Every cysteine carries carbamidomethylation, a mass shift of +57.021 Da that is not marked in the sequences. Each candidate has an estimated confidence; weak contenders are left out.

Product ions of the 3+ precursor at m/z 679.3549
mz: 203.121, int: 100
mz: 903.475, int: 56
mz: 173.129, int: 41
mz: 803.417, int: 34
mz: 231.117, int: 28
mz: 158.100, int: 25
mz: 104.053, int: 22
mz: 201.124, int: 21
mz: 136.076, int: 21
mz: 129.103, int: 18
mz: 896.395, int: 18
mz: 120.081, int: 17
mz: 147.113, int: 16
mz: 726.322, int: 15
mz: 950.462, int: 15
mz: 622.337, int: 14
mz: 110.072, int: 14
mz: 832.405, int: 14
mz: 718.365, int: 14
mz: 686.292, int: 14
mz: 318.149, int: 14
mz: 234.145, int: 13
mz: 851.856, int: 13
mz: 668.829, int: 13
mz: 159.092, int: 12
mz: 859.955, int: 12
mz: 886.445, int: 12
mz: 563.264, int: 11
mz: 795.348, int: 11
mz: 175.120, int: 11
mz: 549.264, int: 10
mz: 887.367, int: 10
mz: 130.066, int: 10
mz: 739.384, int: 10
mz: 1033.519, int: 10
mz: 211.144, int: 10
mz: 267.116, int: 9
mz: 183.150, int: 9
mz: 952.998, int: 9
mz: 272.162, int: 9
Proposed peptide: MVSLGLVTHDHLEEIQSK
P(correct): 90%
Lower-ranked matches: nothing close
PTMs: none
Monoisotopic mass: 2035.0408 Da
Precursor mass error: +1.0 ppm
Explained intensity: 57%
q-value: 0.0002
Residues the ladder does not order: M1-V2, G5-L6, T8-Q16
Labelled peaks: 147.113 -> y1 +K; 234.145 -> y2 +S; 668.829 -> y11 2+; 718.365 -> y12 2+ +V; 803.417 -> y14 2+ +GL; 859.955 -> y15 2+ +L; 903.475 -> y16 2+ +S; 231.117 -> b2 +MV; 318.149 -> b3 +S; 129.103 -> y1-H2O; 203.121 -> a2; 173.129 -> int(SL-CO); 201.124 -> int(SL); 104.053 -> imm. M; 110.072 -> imm. H

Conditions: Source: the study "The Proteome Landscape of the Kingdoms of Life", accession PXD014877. The digestion used trypsin. Spectra were recorded on Q Exactive using HCD fragmentation.